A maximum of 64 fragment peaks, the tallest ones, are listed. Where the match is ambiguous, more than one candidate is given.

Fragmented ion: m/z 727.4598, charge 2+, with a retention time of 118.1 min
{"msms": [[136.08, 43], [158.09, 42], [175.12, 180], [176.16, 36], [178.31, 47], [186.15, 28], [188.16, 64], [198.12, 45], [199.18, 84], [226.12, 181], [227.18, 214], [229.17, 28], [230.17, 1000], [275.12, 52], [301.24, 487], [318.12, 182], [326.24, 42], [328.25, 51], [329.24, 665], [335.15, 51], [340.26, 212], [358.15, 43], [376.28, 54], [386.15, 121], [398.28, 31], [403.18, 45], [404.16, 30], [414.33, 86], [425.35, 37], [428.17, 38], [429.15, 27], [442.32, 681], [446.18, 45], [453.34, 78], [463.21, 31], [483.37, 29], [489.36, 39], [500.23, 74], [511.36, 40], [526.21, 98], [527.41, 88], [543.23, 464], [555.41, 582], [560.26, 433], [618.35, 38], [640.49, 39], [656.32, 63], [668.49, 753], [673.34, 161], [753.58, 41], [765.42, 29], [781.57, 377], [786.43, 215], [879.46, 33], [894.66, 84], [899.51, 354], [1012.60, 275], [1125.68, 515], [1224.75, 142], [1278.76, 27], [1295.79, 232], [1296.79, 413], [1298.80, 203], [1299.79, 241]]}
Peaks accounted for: 175.12: y1 +R | 335.15: y2 +C(cam) | 463.21: y3 +Q | 560.26: y4 +P | 673.34: y5 +I | 786.43: y6 +I | 899.51: y7 +L | 1012.60: y8 +I | 1125.68: y9 +L | 329.24: b1 +(tmt)-V | 442.32: b2 +L | 555.41: b3 +I | 668.49: b4 +L | 781.57: b5 +I | 894.66: b6 +I | 158.09: y1-NH3 | 318.12: y2-NH3 | 446.18: y3-NH3 | 543.23: y4-NH3 | 656.32: y5-NH3 | 301.24: a1 | 414.33: a2 | 527.41: a3 | 640.49: a4 | 753.58: a5 | 198.12: int. PQ-CO | 199.18: int. LI-CO | 226.12: int. PQ | 227.18: int. LI | 340.26: int. LIL | 386.15: int. PQC(cam) | 453.34: int. LILI | 230.17: intact tag
Possible peptides: {"(tmt)-VLILIIPQC(cam)R": "99%"}
Formula: C64[13C]4H121N16[15N]O15S; Monoisotopic mass: 1452.9053 Da; Mass error: -0.2 ppm; Matched intensity: 79%; Organism: Mus musculus; Residues whose order the peaks leave open: none

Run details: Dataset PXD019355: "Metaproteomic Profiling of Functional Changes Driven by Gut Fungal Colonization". Organism of origin: Mus musculus. Conditions of this sample: material: jejunal tissue. Proteins were subjected to digestion with trypsin. Tandem mass spectra were obtained on Orbitrap Fusion Lumos by means of HCD fragmentation.